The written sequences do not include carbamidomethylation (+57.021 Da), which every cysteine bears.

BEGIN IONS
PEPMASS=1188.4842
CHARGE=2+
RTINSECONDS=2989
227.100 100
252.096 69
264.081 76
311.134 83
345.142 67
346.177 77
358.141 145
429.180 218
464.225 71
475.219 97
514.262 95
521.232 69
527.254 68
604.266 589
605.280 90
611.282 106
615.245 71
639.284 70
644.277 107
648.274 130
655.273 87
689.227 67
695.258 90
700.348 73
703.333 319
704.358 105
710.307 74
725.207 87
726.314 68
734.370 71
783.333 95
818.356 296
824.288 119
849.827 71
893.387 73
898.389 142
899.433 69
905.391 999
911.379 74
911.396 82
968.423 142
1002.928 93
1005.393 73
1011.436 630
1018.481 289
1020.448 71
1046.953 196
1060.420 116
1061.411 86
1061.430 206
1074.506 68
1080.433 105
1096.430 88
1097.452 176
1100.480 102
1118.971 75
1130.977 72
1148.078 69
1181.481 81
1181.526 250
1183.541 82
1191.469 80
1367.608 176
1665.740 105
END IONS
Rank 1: ANAPEMLS(+79.97)DGEYISDVEEGNR
Probability correct: 0.99
Chemical formula: C94H147N26O42PS | Calculated monoisotopic mass: 2374.9625 Da | Matched intensity: 58% | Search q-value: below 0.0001 | Source protein: Isoform 2 of Ankyrin-3 (ANK3, Q12955-4) | Position in protein: 837-857 | Observed mass: 2374.954 Da | Stretches of unproven order: A1-A3, P4-D9, G10-E11, G19-R21
Annotation:
346.177,y3 +GNR
475.219,y4 +E
604.266,y5 +E
703.333,y6 +V
818.356,y7 +D
905.391,y8 +S
1018.481,y9 +I
1181.526,y10 +Y
1367.608,y12 +GE
1060.420,y18^2
898.389,y16-H3PO4^2
1011.436,y18-H3PO4^2
1046.953,y19-H3PO4^2
710.307,b7-NH3
911.396,b9-H3PO4
968.423,b10-H3PO4
1097.452,b11-H3PO4
227.100,PE internal
358.141,PEM internal
429.180,APEM internal

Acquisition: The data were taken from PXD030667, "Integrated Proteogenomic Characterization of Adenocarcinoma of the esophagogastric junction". The material is from Homo sapiens. Protease: trypsin. Data were collected on autoflex.